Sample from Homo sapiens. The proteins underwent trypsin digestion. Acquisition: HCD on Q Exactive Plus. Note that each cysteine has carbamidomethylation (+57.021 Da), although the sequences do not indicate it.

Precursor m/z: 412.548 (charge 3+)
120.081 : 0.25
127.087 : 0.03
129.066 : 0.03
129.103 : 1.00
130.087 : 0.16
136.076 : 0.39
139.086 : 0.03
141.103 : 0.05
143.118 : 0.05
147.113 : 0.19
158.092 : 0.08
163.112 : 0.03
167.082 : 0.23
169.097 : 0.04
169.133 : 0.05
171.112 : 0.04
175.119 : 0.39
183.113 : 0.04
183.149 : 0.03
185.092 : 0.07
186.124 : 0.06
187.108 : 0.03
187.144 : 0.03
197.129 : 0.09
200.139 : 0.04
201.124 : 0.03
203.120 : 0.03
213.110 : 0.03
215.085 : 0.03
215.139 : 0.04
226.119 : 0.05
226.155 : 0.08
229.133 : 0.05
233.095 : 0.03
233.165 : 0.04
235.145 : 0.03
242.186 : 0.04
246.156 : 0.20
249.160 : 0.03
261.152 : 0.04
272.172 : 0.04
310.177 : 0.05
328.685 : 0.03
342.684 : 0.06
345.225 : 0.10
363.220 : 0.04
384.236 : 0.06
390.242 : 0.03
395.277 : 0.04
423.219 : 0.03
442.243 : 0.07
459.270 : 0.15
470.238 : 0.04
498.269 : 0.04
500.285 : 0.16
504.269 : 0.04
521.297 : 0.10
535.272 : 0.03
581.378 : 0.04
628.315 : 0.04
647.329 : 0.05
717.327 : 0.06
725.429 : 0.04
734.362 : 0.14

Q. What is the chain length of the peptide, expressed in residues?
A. 11 residues long.

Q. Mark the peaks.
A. y1 +R 175.119, y2 +A 246.156, y3 +V 345.225, y4 +N 459.270, y6 +GM 647.329, y7 +S 734.362, y1-NH3 158.092, y2-NH3 229.133, y4-NH3 442.243, y8-NH3^2 423.219, b6-H2O 628.315, a2 233.095

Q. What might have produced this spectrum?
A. EMIKSGMNVAR
Match probability: 99%

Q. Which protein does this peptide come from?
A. Pyruvate kinase PKM (PKM, P14618), residues 63 to 73.